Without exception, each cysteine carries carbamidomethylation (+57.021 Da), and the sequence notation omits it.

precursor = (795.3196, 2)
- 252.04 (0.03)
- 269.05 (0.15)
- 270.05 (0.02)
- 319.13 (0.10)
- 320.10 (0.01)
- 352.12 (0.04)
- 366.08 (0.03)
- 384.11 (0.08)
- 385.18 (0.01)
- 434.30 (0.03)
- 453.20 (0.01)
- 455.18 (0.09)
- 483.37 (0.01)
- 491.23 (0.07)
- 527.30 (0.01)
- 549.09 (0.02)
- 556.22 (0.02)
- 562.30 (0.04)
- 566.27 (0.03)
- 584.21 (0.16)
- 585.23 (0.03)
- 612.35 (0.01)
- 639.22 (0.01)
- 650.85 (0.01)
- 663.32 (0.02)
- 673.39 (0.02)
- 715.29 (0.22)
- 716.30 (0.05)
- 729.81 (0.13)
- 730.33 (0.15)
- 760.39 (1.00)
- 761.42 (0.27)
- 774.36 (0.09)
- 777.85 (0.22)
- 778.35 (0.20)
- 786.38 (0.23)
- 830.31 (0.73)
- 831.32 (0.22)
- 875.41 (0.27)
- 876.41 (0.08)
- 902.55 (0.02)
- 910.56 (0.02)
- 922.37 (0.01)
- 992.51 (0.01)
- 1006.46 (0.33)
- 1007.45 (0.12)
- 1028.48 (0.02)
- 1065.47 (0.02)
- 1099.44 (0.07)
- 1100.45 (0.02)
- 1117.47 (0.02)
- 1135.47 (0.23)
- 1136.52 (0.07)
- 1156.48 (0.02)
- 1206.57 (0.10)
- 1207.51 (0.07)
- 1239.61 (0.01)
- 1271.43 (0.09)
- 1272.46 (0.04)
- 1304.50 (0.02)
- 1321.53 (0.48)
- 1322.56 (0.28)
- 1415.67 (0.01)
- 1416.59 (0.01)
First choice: MHDAEMDPTAGDGSR
Posterior probability: 0.99
Precursor error: +0.0 ppm | Matched intensity: 86%
Peak identities:
m/z 252.04: b2-NH3
m/z 269.05: b2
m/z 319.13: y3
m/z 366.08: b3-H2O
m/z 384.11: b3
m/z 385.18: b3 M+1
m/z 434.30: y4
m/z 455.18: b4
m/z 491.23: y5
m/z 556.22: a5
m/z 562.30: y6
m/z 566.27: b5-H2O
m/z 584.21: b5
m/z 585.23: b5 M+1
m/z 715.29: b6
m/z 716.30: b6 M+1
m/z 729.81: y14²⁺
m/z 760.39: y8
m/z 761.42: y8 M+1
m/z 786.38: precursor-H2O²⁺
m/z 830.31: b7
m/z 831.32: b7 M+1
m/z 875.41: y9
m/z 876.41: y9 M+1
m/z 1006.46: y10
m/z 1007.45: y10 M+1
m/z 1099.44: b10
m/z 1100.45: b10 M+1
m/z 1117.47: y11-H2O
m/z 1135.47: y11
m/z 1136.52: y11 M+1
m/z 1156.48: b11
m/z 1206.57: y12
m/z 1207.51: y12 M+1
m/z 1271.43: b12
m/z 1272.46: b12 M+1
m/z 1321.53: y13
m/z 1322.56: y13 M+1

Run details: The specimen is from Acidithiobacillus caldus. Part of a biomining project studying planktonic and mineral-attached (biofilm) cells of acidophilic bacteria during chalcopyrite bioleaching, alone or in combinations and inoculation orders. This dataset holds proteomes of planktonic Acidithiobacillus caldus cells. Experimental condition: material: planktonic cells. The enzyme used for digestion was trypsin. Run on LTQ Orbitrap Elite. Fragment m/z values are accurate only to about 0.5.